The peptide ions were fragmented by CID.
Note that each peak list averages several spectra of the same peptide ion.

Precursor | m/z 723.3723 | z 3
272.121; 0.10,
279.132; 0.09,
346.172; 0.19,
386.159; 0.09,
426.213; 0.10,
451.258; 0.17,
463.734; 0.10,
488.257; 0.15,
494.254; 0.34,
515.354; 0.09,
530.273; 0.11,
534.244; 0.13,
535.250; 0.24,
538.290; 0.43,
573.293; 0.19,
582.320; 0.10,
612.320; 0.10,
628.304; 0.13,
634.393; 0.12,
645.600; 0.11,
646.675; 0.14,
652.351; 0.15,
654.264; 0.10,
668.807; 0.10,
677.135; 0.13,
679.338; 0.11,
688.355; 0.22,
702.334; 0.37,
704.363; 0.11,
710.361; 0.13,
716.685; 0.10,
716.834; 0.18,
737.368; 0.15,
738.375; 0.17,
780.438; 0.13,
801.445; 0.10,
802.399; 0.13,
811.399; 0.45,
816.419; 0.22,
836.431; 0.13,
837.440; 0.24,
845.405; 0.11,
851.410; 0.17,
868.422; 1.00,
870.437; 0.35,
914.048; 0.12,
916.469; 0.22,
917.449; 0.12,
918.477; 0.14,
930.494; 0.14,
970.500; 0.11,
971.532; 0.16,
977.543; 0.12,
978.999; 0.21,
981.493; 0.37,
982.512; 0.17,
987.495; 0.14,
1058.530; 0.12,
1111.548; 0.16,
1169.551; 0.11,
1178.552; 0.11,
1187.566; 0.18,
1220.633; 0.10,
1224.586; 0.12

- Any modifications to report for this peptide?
  No, none to report.

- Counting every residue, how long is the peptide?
  Number of residues: 20.

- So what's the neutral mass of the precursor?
  By the relation M = (m/z − 1.00728) × 3, M is 2167.095 Da.

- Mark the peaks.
  451.258 → y3 +LYR
538.290 → y4 +S
811.399 → y6 +SW
868.422 → y7 +G
981.493 → y8 +L
688.355 → b7
801.445 → b8 +I
916.469 → b9 +D
987.495 → b10 +A
1058.530 → b11 +A
1187.566 → b12 +E
851.410 → y7-NH3
1169.551 → b12-H2O
272.121 → AAE internal
982.512 → y8 M+1

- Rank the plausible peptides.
  DPPPAPLIDAAELGSWSLYR (99%)

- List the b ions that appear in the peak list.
  b7, b8, b9, b10, b11 and b12.

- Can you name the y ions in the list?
  y3, y4, y6, y7 and y8.

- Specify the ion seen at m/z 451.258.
  The ion observed at m/z 451.258 is y3. It represents the last 3 residues (LYR), charge 1+.